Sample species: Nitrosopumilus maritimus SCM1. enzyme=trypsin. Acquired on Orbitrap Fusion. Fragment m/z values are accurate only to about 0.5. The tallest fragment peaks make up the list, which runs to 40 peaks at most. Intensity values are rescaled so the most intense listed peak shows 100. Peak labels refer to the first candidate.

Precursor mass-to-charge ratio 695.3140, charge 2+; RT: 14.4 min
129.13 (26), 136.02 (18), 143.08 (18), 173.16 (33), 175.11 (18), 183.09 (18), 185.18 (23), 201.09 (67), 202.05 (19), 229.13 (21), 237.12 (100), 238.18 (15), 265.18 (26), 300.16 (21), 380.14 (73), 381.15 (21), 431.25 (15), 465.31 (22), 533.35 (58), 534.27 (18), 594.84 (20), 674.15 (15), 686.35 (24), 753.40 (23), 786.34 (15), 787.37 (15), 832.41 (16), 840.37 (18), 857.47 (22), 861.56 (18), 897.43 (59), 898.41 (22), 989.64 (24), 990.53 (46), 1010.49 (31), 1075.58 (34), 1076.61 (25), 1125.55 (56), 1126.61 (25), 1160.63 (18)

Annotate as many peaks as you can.
- 533.35: y5
- 753.40: y7 +GY
- 840.37: y8 +S
- 897.43: y9 +G
- 1010.49: y10 +L
- 1125.55: y11 +D
- 265.18: b2 +TY
- 380.14: b3 +D
- 857.47: b8
- 129.13: y1-18
- 237.12: a2
- 465.31: a4
- 686.35: precursor-18^2
- 136.02: imm(Y)
- 381.15: b3+i
- 534.27: y5+i
- 898.41: y9+i
- 1126.61: y11+i

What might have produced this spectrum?
TYDLGSGYPSDSK [secure, 99%]

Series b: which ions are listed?
b2, b3 and b8.

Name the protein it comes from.
Ribonuclease HII (rnhB, A9A3M7), residues 161 to 173.